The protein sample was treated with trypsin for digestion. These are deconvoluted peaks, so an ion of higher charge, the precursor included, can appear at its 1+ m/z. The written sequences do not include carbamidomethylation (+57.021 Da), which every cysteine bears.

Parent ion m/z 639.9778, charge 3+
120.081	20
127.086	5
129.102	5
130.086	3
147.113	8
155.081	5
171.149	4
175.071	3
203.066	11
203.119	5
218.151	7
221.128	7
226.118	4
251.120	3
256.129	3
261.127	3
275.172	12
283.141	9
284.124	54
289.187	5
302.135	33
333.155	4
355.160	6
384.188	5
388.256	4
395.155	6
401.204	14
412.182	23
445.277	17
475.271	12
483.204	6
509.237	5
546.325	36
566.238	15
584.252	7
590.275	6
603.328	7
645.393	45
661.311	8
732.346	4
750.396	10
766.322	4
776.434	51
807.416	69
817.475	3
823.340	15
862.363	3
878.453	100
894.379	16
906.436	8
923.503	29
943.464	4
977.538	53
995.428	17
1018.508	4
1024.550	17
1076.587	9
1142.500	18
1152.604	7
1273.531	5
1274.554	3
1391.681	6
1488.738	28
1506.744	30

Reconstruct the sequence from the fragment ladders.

Precursor m/z = 639.9778, charge = 3+, neutral mass = 1916.912 Da.

y series, C-terminal end first, starting from the mass of water plus a proton (19.018):
y1 147.113: +128.095 = K
y2 218.151: +71.038 = A
y3 275.172: +57.021 = G
y4 388.256: +113.084 = L/I
y5 445.277: +57.021 = G
y6 546.325: +101.048 = T
y7 645.393: +99.068 = V
y8 776.434: +131.041 = M
y9 923.503: +147.069 = F
y10 1024.550: +101.047 = T
y? 1152.604: +128.054 = a gap that may be Q, or A + G (this step gives no order)
y? 1506.744: +354.140 = a gap, not read here
Taking the last y ion from MH+ leaves 411.17 = a gap, not read here

b series, read from the N-terminus, starting from a proton (1.007):
b2 155.081: +154.074 = a gap that may be G + P (this step gives no order)
b3 283.141: +128.060 = Q
b4 412.182: +129.041 = E
b5 509.237: +97.055 = P
b7 766.322: +257.085 = a gap that may be C(+57.02) + P, or E + Q (this step gives no order)
b8 823.340: +57.018 = G
b9 894.379: +71.039 = A
b10 995.428: +101.049 = T
b11 1142.500: +147.072 = F
b12 1273.531: +131.031 = M

That gives <154.074>QEP<257.085>GATFMVTGLGAK; these steps do not settle the rest. I and L are not distinguished.

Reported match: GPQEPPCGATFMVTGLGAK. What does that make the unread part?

154.074 Da is GP, whose residues add up to 154.074.
257.085 Da is PC[+57.0215], whose residues add up to 257.083.
Total: 1916.912 Da calculated, 1916.912 Da from the precursor.

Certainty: secure, 99%
Peak assignments:
120.081,imm(F)
127.086,a2+
129.102,y1-H2O+
130.086,y1-NH3+
147.113,y1+
155.081,b2+
218.151,y2+
226.118,int(PQ)
275.172,y3+
283.141,b3+
355.160,int(PQE)
384.188,a4+
388.256,y4+
395.155,b4-NH3+
412.182,b4+
445.277,y5+
483.204,int(PPCGA)
509.237,b5+
546.325,y6+
584.252,int(PPCGAT)
645.393,y7+
766.322,b7+
776.434,y8+
823.340,b8+
894.379,b9+
923.503,y9+
995.428,b10+
1024.550,y10+
1142.500,b11+
1152.604,y12+
1273.531,b12+
1391.681,y14-H2O+
1488.738,y15-H2O+
1506.744,y15+